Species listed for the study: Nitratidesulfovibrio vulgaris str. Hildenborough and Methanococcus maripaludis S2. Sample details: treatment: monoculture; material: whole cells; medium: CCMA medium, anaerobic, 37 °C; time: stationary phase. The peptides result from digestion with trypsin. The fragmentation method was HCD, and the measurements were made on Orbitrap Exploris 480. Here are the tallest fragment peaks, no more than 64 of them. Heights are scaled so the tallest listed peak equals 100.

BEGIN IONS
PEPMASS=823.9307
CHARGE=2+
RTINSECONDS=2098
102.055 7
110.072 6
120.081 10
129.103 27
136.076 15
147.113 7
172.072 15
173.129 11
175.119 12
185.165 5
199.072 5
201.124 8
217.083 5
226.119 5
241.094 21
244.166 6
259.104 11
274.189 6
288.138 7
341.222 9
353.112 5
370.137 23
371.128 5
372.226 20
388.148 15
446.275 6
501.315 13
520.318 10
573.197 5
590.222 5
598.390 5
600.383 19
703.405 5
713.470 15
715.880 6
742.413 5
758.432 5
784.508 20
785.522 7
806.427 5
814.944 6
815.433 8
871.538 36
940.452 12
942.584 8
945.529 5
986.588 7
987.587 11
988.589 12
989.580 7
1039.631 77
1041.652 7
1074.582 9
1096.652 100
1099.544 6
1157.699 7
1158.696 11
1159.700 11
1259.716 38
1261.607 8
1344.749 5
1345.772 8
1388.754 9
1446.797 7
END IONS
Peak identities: 1096.65: y11, 1039.63: y10, 1259.72: y12, 871.54: y8, 370.14: b4-18, 241.09: b3-18, 784.51: y7, 600.38: y5, 713.47: y6, 388.15: b4, 172.07: b2, 136.08: imm(Y), 501.32: y4, 175.12: y1, 259.10: b3, 520.32: y10^2+, 1388.75: y13, 942.58: y9, 102.06: imm(E), 274.19: y2, 590.22: b6-18, 199.07: internal SE-18, 217.08: internal SE, 226.12: internal GPA
Rank 1: NGSEYGPASAIVNIVR
How sure: 99%
Error: +2.7 ppm; Explained intensity: 60%; Cleavages seen: 13 of 15; Species: Methanococcus maripaludis